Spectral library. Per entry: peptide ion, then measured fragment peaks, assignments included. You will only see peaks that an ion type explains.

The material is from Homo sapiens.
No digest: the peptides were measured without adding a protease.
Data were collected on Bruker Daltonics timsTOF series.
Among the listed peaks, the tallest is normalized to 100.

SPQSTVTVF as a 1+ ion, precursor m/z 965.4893
[313.147, 9] [b3]
[382.169, 6] [b4-H2O]
[414.193, 6] [int. PQST]
[416.213, 7] [int. QSTV]
[483.215, 83] [b5-H2O]
[501.226, 24] [b5]
[513.261, 27] [int. PQSTV]
[582.283, 90] [b6-H2O]
[600.294, 71] [b6]
[614.315, 7] [int. PQSTVT]
[673.348, 6] [a7]
[683.331, 100] [b7-H2O]
[701.340, 66] [b7]
[772.417, 13] [a8]
[781.401, 6] [y7]
[782.401, 76] [b8-H2O]
[800.408, 44] [b8]
Conf.: 99%

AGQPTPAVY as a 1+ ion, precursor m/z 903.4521
[257.118, 7] [b3]
[268.159, 9] [int. PAV]
[281.145, 5] [y2]
[326.175, 5] [a4]
[354.174, 5] [b4]
[367.192, 15] [int. PTPA]
[427.228, 6] [a5]
[437.208, 19] [b5-H2O]
[449.234, 93] [y4]
[455.211, 21] [b5]
[466.262, 44] [int. PTPAV]
[524.283, 12] [a6]
[534.260, 5] [b6-H2O]
[552.270, 8] [b6]
[605.302, 12] [b7-H2O]
[606.291, 5] [b7-NH3]
[623.308, 25] [b7]
[629.322, 15] [y6-H2O]
[647.334, 100] [y6]
[704.372, 8] [b8-H2O]
[705.356, 15] [b8-NH3]
[722.379, 87] [b8]
[757.391, 7] [y7-H2O]
[775.387, 10] [y7]
[885.453, 13] [precursor-H2O]
Conf.: 99%

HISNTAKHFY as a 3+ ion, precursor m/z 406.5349
[251.142, 35] [b2]
[285.132, 33] [int. HF]
[329.154, 14] [y2]
[338.174, 27] [b3]
[415.226, 21] [int. NTAK]
[434.209, 23] [b4-H2O]
[452.219, 63] [b4]
[466.205, 58] [y3]
[484.238, 18] [y8(2+)]
[535.252, 48] [b5-H2O]
[553.263, 46] [b5]
[577.292, 16] [y4-NH3]
[594.294, 65] [y4]
[607.286, 20] [b6-NH3]
[624.307, 33] [b6]
[665.333, 48] [y5]
[734.390, 100] [b7-H2O]
[752.403, 43] [b7]
[766.387, 33] [y6]
[862.418, 13] [y7-H2O]
[871.436, 50] [b8-H2O]
[889.456, 27] [b8]
[950.444, 31] [y8-NH3]
[967.455, 21] [y8]
Conf.: 99%

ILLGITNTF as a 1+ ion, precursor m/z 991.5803
[317.141, 13] [int. TNT]
[340.248, 7] [b3]
[363.161, 20] [y3-H2O]
[369.281, 32] [a4]
[381.176, 10] [y3]
[385.239, 15] [int. LGIT]
[397.277, 100] [b4]
[482.219, 22] [y4]
[482.361, 42] [a5]
[492.343, 7] [b5-H2O]
[510.362, 10] [b5]
[593.394, 27] [b6-H2O]
[595.321, 47] [y5]
[611.405, 38] [b6]
[634.310, 19] [y6-H2O]
[635.295, 37] [y6-NH3]
[652.314, 11] [y6]
[707.441, 13] [b7-H2O]
[725.458, 30] [b7]
[747.416, 31] [y7-H2O]
[748.380, 14] [y7-NH3]
[765.411, 28] [y7]
[808.488, 7] [b8-H2O]
[826.498, 62] [b8]
[827.491, 17] [b8 isotope]
[861.483, 15] [y8-NH3]
[878.487, 12] [y8]
[974.565, 17] [precursor-NH3]
Conf.: 99%

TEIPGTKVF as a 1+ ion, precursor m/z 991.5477
[384.218, 18] [int. PGTK]
[393.247, 8] [y3]
[483.286, 15] [int. PGTKV]
[599.283, 7] [b6]
[630.349, 6] [y6-H2O]
[648.366, 100] [y6]
[727.399, 25] [b7]
[743.431, 4] [y7-H2O]
[761.444, 9] [y7]
[826.461, 28] [b8]
Conf.: 99%

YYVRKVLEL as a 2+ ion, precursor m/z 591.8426
[243.130, 3] [y2-H2O]
[261.139, 2] [y2]
[299.132, 3] [a2]
[327.131, 4] [b2]
[405.232, 2] [b6(2+)]
[461.774, 3] [b7(2+)]
[710.390, 11] [b5]
[740.471, 5] [y6-NH3]
[757.491, 6] [y6]
[781.467, 7] [a6]
[809.470, 8] [b6]
[856.558, 14] [y7]
[857.551, 4] [y7 isotope]
[894.557, 4] [a7]
[922.545, 13] [b7]
[1019.637, 4] [y8]
[1051.576, 11] [b8]
[1182.678, 100] [precursor]
Conf.: 99%